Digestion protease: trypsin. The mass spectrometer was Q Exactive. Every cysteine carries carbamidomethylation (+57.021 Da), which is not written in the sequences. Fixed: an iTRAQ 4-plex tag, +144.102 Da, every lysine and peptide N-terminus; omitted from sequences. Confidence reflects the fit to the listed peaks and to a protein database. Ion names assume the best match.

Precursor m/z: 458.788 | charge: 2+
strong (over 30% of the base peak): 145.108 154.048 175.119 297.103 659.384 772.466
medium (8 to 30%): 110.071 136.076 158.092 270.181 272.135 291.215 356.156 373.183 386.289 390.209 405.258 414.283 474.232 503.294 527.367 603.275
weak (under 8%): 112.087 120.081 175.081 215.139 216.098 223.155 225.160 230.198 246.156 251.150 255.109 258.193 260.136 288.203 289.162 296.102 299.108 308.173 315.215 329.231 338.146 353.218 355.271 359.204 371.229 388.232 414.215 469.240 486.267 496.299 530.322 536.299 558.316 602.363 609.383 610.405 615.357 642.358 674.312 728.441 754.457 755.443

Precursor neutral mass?
915.561 Da, calculated as (m/z − 1.00728) × 2.

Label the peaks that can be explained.
m/z 112.087: imm(R-NH3)
m/z 145.108: cleaved tag
m/z 158.092: y1-NH3
m/z 175.119: y1
m/z 230.198: a1
m/z 258.193: b1
m/z 270.181: int GVI
m/z 272.135: y2-NH3
m/z 289.162: y2
m/z 315.215: b2
m/z 371.229: int GVIT
m/z 373.183: y3-NH3
m/z 386.289: a3
m/z 390.209: y3
m/z 414.283: b3
m/z 486.267: y4-NH3
m/z 503.294: y4
m/z 527.367: b4
m/z 602.363: y5
m/z 610.405: b5-H2O
m/z 642.358: y6-NH3
m/z 659.384: y6

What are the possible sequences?
IGVITNR, probability 99%

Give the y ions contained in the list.
y1, y2, y3, y4, y5 and y6.

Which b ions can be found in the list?
b1, b2, b3 and b4.

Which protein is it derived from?
Small ribosomal subunit protein eS4 (Rps4x, P62702), residues 192 to 198 (shared; other genes: 1).

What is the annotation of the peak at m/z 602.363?
Peak m/z 602.363 -> y5: the last 5 residues (VITNR), charge 1+.